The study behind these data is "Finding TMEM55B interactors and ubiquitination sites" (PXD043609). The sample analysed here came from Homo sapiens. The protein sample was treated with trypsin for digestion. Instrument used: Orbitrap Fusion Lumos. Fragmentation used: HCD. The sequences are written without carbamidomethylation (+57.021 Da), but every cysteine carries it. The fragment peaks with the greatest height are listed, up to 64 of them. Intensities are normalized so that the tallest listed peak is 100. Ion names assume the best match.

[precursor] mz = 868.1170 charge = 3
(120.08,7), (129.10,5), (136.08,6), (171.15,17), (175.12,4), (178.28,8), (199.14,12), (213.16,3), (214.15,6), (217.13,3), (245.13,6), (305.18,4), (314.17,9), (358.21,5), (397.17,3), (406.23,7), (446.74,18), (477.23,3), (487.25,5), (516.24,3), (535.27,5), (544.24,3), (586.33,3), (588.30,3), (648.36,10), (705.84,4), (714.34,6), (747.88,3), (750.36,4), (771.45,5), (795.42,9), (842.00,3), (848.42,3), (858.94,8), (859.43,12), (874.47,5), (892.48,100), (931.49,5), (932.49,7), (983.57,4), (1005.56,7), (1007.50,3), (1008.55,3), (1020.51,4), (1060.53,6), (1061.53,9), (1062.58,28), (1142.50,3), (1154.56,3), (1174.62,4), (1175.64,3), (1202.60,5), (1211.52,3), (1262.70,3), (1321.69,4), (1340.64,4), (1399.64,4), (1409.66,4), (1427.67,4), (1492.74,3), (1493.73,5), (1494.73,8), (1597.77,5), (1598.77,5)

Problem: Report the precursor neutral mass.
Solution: That works out to 2601.329 Da: (m/z − 1.00728) × 3.

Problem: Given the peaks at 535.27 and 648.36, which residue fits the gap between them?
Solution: Difference 113.09, in line with leucine or isoleucine (L/I) (residue mass 113.08).

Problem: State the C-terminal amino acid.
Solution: Lysine (K).

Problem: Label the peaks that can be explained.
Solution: 305.18 y3+ +SAK, 406.23 y4+ +T, 535.27 y5+ +E, 648.36 y6+ +L, 795.42 y7+ +F, 892.48 y8+ +P, 446.74 y8++, 1005.56 y9+ +I, 1062.58 y10+ +G, 1262.70 y12+ +SL, 1202.60 y22++, 199.14 b2+ +VV, 314.17 b3+ +D, 477.23 b4+ +Y, 750.36 b7+ +TTA, 1007.50 b9+ +KE, 1154.56 b10+ +F, 1340.64 b12+ +AD, 1427.67 b13+ +S, 714.34 b13++, 1597.77 b15+ +LG, 129.10 y1-H2O+, 874.47 y8-H2O+, 1409.66 b13-H2O+, 171.15 a2+, 217.13 internal PF-CO, 245.13 internal PF, 358.21 internal IPF, 487.25 internal PFLE, 588.30 internal PFLET, 120.08 F immonium, 136.08 Y immonium, 1598.77 b15+ isotope

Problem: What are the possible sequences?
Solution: VVDYTTAKEFADSLGIPFLETSAK, confident

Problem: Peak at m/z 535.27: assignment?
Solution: Assignment for m/z 535.27: y5+, i.e. the last 5 residues (ETSAK), charge 1+.

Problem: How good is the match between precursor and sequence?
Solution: The theoretical value, m/z 868.1144, yields a relative error of +3.0 ppm.

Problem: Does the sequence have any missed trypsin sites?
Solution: The sequence shows 1: after K8.